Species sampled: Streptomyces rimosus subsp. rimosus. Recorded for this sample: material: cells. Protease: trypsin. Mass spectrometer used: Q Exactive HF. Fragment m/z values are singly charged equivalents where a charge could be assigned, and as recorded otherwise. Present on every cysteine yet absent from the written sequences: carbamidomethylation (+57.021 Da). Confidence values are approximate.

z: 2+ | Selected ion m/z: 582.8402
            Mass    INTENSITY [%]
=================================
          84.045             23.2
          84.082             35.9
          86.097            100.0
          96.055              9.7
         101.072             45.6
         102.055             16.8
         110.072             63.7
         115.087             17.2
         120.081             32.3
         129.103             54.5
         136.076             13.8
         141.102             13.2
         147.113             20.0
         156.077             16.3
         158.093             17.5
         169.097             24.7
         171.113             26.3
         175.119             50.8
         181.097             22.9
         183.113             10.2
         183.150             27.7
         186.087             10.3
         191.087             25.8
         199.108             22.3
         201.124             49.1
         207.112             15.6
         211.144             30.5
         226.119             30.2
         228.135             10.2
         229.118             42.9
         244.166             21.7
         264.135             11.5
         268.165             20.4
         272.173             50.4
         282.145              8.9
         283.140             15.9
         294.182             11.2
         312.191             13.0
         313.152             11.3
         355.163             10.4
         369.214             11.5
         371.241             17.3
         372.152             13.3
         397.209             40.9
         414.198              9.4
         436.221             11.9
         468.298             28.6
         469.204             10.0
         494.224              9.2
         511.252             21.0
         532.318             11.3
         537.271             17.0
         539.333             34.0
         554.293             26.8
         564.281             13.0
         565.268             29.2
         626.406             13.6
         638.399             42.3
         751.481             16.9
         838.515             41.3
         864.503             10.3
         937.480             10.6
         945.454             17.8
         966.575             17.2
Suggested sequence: TPQSLVAPPVR
Certainty: secure
Modified residues: none; Monoisotopic mass: 1163.6663 Da; Mass error: -0.4 ppm; Matched intensity: 37%; Backbone bonds with an ion: 9 of 10; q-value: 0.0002; Protein match: Alpha/beta hydrolase family protein (SRIMR7_37685, A0ABY3ZEJ8); Position in protein: 7-17; Protein's organism: Streptomyces rimosus; Precursor neutral mass: 1163.666 Da
Identified fragments: 84.045 [imm Q-NH3] | 86.097 [imm L/I] | 101.072 [imm Q] | 158.093 [y1-NH3] | 171.113 [a2] | 175.119 [y1] | 181.097 [b2-H2O] | 199.108 [b2] | 268.165 [int VAP] | 294.182 [int PPV] | 313.152 [int PQS] | 371.241 [y3] | 414.198 [b4] | 468.298 [y4] | 532.318 [y10 2+] | 539.333 [y5] | 638.399 [y6] | 751.481 [y7] | 838.515 [y8] | 966.575 [y9]